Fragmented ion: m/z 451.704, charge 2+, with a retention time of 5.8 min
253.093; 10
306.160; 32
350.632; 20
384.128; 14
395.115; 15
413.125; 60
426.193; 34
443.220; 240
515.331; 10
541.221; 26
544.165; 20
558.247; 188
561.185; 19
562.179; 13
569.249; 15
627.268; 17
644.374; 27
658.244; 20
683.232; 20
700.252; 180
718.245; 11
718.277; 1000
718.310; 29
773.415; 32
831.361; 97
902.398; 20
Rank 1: AIC[Carbamidomethyl]DHMR - 99%
Calculated mass: 901.3898 Da | Matched intensity: 80% | Backbone bonds with an ion: 5 of 6 | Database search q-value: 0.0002 | Observed mass: 901.393 Da
Peak annotations: 306.160: y2 +MR | 443.220: y3 +H | 558.247: y4 +D | 718.277: y5 +C[Carbamidomethyl] | 831.361: y6 +I | 426.193: y3-NH3 | 541.221: y4-NH3 | 902.398: precursor | 253.093: int. DH | 413.125: int. C[Carbamidomethyl]DH | 544.165: int. C[Carbamidomethyl]DHM

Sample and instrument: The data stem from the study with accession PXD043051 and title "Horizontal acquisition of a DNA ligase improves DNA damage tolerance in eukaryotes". Sample: Adineta vaga. Sample conditions: material: whole animal soluble protein extract. The proteins were cleaved with trypsin. Spectra from timsTOF Pro.